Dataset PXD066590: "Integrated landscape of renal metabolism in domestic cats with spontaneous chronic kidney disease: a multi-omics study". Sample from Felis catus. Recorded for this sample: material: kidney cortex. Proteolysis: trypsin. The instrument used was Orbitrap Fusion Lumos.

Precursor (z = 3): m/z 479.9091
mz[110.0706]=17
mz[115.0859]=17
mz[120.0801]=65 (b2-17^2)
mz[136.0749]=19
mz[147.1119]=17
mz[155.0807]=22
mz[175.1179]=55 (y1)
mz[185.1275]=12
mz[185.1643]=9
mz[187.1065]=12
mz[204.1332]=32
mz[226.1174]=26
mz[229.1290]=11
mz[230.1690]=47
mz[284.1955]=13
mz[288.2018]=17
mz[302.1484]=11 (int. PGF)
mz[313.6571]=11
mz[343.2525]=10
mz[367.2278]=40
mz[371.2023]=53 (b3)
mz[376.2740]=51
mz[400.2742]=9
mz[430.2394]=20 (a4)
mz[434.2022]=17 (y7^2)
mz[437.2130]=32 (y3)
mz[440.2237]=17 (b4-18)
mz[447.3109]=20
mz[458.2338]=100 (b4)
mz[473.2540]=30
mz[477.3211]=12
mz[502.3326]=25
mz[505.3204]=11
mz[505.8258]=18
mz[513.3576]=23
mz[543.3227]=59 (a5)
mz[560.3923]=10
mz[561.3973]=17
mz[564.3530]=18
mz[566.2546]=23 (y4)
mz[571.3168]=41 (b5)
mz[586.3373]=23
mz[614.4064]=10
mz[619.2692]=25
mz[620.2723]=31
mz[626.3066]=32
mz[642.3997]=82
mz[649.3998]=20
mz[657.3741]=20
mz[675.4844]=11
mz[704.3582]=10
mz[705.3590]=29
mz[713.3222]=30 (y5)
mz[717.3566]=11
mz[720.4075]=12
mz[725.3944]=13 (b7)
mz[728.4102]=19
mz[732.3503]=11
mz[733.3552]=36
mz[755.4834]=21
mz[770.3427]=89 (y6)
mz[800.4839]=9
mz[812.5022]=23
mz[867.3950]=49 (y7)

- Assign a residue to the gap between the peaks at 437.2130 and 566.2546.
  Gap: 129.0416 | Match: glutamate (E) | Residue mass: 129.0426

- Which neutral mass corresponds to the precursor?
  1436.705 Da. Working: subtract the proton mass 1.00728 from the m/z, then multiply by 3.

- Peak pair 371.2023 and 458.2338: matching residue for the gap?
  The observed gap, 87.0315, agrees with the residue mass of serine (S), 87.0320.

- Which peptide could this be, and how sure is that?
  {"RVDSIPGFEFDR": "99%"}

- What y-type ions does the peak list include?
  y1, y3, y4, y5, y6 and y7.

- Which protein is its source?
  Peptidase M1 leukotriene A4 hydrolase/aminopeptidase C-terminal domain-containing protein (RNPEP, A0ABI7YND1), residues 470 to 481.

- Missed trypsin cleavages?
  Yes, 1: after R1.